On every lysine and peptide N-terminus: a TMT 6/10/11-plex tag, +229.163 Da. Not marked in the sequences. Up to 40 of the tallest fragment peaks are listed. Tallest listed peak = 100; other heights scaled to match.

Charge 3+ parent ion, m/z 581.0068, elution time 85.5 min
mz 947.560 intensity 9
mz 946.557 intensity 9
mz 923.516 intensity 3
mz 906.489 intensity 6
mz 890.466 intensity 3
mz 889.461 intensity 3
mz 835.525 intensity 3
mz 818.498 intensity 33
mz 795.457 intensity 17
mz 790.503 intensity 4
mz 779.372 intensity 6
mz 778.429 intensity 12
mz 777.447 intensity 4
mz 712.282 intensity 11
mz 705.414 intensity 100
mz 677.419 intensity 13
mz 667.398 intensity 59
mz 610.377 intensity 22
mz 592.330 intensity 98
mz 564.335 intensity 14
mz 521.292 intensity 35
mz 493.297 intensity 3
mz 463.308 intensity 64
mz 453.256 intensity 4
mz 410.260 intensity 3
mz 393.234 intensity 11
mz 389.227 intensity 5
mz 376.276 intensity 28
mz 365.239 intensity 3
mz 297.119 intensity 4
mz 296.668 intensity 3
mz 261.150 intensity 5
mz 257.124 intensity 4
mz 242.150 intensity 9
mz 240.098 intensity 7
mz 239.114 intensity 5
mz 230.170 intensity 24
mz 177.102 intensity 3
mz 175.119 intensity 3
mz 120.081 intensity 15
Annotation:
376.276: y1
463.308: y2
610.377: y3
667.398: y4
795.457: y5
923.516: y6
393.234: b1
521.292: b2
592.330: b3
705.414: b4
818.498: b5
946.557: b6
777.447: y5-H2O
778.429: y5-NH3
389.227: y5-H2O 2+
906.489: y6-NH3
453.256: y6-H2O 2+
365.239: a1
493.297: a2
564.335: a3
677.419: a4
790.503: a5
242.150: int(LQ)
257.124: int(QQ)
120.081: immonium F
230.170: tag ion
947.560: b6 isotope
Proposed peptide: YQALLQQGFSK
Confidence: 0.99
Chemical formula: C75[13C]8H131N17[15N]2O21
Error: +0.6 ppm
Intensity explained: 91%
Backbone bonds with an ion: 10 of 10
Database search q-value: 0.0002
Protein match: von Willebrand factor A domain-containing protein 8 (c12.2, M9PHH0)
Protein positions: 543-553
Organism: Drosophila melanogaster
Precursor neutral mass: 1739.999 Da

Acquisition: The sample was sourced from Drosophila melanogaster. Sample conditions: run type: fraction series; strain: w1118; material: thorax (skeletal muscle), male; mixed conditions: age 1 week and 8 weeks; fraction: 12. The peptides come from proteins digested with trypsin. Mass spectrometer: Orbitrap Fusion. Fragmentation method: HCD.